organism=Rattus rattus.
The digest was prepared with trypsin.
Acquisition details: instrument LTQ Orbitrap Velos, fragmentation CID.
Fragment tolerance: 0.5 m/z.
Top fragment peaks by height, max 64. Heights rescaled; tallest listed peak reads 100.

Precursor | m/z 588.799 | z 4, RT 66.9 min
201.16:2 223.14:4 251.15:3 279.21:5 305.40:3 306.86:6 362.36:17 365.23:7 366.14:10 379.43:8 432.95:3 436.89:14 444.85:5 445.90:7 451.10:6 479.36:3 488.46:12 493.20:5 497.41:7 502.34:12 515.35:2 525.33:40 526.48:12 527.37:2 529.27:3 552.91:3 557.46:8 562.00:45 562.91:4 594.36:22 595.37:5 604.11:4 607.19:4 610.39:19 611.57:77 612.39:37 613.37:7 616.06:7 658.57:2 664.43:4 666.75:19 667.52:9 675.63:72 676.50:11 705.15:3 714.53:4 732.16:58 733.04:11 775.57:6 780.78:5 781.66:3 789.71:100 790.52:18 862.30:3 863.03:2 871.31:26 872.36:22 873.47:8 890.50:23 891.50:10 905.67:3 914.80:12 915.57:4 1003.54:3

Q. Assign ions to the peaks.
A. 515.35 y_4, 562.00 y_9^2, 611.57 y_10^2 +V, 675.63 y_11^2 +Q, 732.16 y_12^2 +L, 789.71 y_13^2 +D, 871.31 y_14^2 +Y, 914.80 y_15^2 +S, 610.39 y_15^3, 362.36 b_1 +(itraq8)-G, 525.33 b_2 +Y, 890.50 b_5 +SYD, 1003.54 b_6 +L, 502.34 b_6^2, 616.06 b_8^2 +QV, 594.36 b_3-H2O, 488.46 y_8-H2O^2 or y_12^3, 526.48 b_2 isotope, 595.37 b_3-H2O isotope, 891.50 b_5 isotope

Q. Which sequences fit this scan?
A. (itraq8)-GYSYDLQVEEAYDLARR, probability 99%

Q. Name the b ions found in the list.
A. b1, b2, b5, b6 and b8.

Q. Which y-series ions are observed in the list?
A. y4, y9, y10, y11, y12, y13, y14 and y15.

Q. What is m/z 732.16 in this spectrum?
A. Assignment for m/z 732.16: y_12^2, i.e. the last 12 residues (LQVEEAYDLARR), charge 2+.

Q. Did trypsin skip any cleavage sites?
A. Missed sites: 1, after R16.